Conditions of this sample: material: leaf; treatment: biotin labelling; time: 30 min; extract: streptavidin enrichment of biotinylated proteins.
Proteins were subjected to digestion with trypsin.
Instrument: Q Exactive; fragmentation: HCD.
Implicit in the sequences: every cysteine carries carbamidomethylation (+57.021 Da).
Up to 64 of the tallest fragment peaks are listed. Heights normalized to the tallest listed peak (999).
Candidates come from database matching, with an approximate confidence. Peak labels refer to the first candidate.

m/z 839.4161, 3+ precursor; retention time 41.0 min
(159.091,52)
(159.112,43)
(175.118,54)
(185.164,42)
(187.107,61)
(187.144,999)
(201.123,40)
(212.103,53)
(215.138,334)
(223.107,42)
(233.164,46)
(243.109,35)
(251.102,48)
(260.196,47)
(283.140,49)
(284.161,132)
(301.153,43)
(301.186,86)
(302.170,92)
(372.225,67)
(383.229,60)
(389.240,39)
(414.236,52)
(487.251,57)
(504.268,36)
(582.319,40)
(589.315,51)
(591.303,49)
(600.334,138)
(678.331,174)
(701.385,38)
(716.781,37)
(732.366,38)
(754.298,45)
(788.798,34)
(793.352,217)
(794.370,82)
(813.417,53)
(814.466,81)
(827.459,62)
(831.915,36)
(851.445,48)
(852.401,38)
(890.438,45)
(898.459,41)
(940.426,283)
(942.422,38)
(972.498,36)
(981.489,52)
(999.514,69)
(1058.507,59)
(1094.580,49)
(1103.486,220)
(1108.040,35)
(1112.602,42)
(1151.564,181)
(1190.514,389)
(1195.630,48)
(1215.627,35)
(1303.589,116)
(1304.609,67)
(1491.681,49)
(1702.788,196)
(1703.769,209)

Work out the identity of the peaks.
y2 at 260.196, y3 at 389.240, y4 at 504.268, y5 at 591.303, y6 at 678.331, y7 at 793.352, y8 at 940.426, y9 at 1103.486, y10 at 1190.514, y11 at 1303.589, y13 at 1491.681, y15 at 1702.788, y17(2+) at 972.498, y19(2+) at 1058.507, y20(2+) at 1108.040, y21(2+) at 1151.564, b2 at 215.138, b3 at 302.170, b7 at 701.385, b8 at 814.466, b11 at 1112.602, y14-H2O(2+) at 794.370, b3-H2O at 284.161, b4-H2O at 383.229, b11-H2O at 1094.580, b12-H2O at 1195.630, a2 at 187.144, internal SV-CO at 159.112, internal SV at 187.107, internal IS at 201.123, internal PN at 212.103, internal SY-CO at 223.107, internal SY at 251.102, internal GDK at 301.153, internal GDKL at 414.236

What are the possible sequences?
TISVGDKLPNSTLSYFDSSDELK (confidence 99%)

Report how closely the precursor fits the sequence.
Using the theoretical m/z of 839.4183, one obtains an error of -2.6 ppm.

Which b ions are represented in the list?
b2, b3, b7, b8 and b11.

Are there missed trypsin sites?
Number missed: 1, directly after K7.

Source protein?
Glutaredoxin-dependent peroxiredoxin (LOC104222102, A0A1U7VYZ2, Nicotiana sylvestris), residues 68 to 90; the same sequence is also encoded elsewhere (other genes: 3).